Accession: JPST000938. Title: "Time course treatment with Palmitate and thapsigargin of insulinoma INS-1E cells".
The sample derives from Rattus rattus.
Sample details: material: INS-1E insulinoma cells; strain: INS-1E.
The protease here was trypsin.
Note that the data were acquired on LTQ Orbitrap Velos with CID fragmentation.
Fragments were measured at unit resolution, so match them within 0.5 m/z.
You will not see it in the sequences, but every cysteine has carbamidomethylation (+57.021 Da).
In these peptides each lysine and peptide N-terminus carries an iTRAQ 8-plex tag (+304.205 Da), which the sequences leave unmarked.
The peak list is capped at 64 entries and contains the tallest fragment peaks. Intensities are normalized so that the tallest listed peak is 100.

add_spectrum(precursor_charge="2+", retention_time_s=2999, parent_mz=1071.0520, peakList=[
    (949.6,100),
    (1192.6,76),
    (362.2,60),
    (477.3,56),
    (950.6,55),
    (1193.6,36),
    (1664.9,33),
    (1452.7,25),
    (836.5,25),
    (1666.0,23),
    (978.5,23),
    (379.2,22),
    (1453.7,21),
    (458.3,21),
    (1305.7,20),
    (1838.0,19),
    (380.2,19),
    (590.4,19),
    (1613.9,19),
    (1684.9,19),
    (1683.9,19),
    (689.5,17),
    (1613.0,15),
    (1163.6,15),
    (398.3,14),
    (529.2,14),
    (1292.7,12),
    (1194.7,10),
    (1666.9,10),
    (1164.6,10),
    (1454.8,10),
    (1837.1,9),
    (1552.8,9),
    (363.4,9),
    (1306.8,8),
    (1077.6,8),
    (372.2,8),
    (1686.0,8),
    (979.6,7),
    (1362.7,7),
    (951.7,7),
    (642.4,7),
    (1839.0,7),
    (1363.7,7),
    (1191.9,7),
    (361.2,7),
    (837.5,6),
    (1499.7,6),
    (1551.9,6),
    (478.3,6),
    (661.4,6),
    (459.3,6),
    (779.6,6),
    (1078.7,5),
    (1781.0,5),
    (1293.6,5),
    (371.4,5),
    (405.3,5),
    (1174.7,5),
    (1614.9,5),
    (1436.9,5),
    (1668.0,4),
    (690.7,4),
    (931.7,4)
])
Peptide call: GDLVCEVDLGHLAPEGR, probability 0.99
Modified residues: only the fixed ones
Formula: C84[13C]7H149N26[15N]O30S
Calculated mass: 2140.0890 Da
Bond coverage: 14 of 16
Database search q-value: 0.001
Protein: 15-oxoprostaglandin 13-reductase (Ptgr3, D4A264)
Location: 326-342
Stretches of unproven order: E15-R17
Annotated peaks: y3 = 361.2, b1 = 362.2, b1 M+1 = 363.4, y4 = 458.3, b2 = 477.3, b2 M+1 = 478.3, y5 = 529.2, b3 = 590.4, y6 = 642.4, a4 = 661.4, b4 = 689.5, y7 = 779.6, y8 = 836.5, y8 M+1 = 837.5, y9-18 = 931.7, y9 = 949.6, y9 M+1 = 950.6, b6 = 978.5, b6 M+1 = 979.6, b7 = 1077.6, b7 M+1 = 1078.7, y11 = 1163.6, y11 M+1 = 1164.6, b8-18 = 1174.7, b8 = 1192.6, b8 M+1 = 1193.6, y12 = 1292.7, y12 M+1 = 1293.6, b9 = 1305.7, b9 M+1 = 1306.8, b10 = 1362.7, b10 M+1 = 1363.7, y13 = 1452.7, y13 M+1 = 1453.7, b11 = 1499.7, y14 = 1551.9, b12 = 1613.0, b12 M+1 = 1613.9, y15 = 1664.9, y15 M+1 = 1666.0, b13 = 1683.9, b13 M+1 = 1684.9, b14 = 1781.0